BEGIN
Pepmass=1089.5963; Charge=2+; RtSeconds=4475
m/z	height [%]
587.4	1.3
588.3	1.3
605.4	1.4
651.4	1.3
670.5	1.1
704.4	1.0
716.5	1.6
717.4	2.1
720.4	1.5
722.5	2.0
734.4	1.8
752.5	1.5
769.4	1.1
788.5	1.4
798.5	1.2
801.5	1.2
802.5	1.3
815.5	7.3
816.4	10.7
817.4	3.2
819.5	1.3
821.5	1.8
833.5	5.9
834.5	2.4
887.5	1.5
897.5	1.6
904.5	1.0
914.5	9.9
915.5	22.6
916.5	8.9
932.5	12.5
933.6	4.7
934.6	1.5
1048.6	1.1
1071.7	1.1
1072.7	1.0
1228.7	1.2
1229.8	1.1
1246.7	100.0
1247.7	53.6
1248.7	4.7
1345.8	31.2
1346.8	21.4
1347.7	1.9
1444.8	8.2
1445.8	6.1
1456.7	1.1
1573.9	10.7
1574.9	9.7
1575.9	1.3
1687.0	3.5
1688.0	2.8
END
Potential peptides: {"YNTLIEVVPTNIVASAAGFAK": 0.99}
Modified residues: none
Molecular formula: C100H160N24O30
Precursor error: +2.2 ppm
Backbone bonds with an ion: 5 of 20
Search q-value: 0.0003
Neutral mass: 2177.178 Da
Stretches of unproven order: Y1-L4, P9-K21
Identified fragments:
b6-NH3: 717.4
b7-H2O: 815.5
b7-NH3: 816.4
b7-NH3 isotope: 817.4
b7: 833.5
b7 isotope: 834.5
b8-H2O: 914.5
b8-NH3: 915.5
b8: 932.5
b8 isotope: 933.6
y13: 1246.7
y13 isotope: 1247.7
y14: 1345.8
y14 isotope: 1346.8
y15: 1444.8
y15 isotope: 1445.8
y16: 1573.9
y16 isotope: 1574.9
y17: 1687.0
y17 isotope: 1688.0

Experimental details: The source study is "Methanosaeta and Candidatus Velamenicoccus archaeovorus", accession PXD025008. Conditions of this sample: run type: fraction series; organism: Methanosaeta and Candidatus Velamenicoccus archaeovorus (enrichment culture); material: cells; medium: methanogenic medium with limonene as carbon source; fraction: gel slice 10. The sample was digested using trypsin. Data were collected with CID fragmentation on LTQ Orbitrap Velos. Fragment tolerance: 0.5 m/z.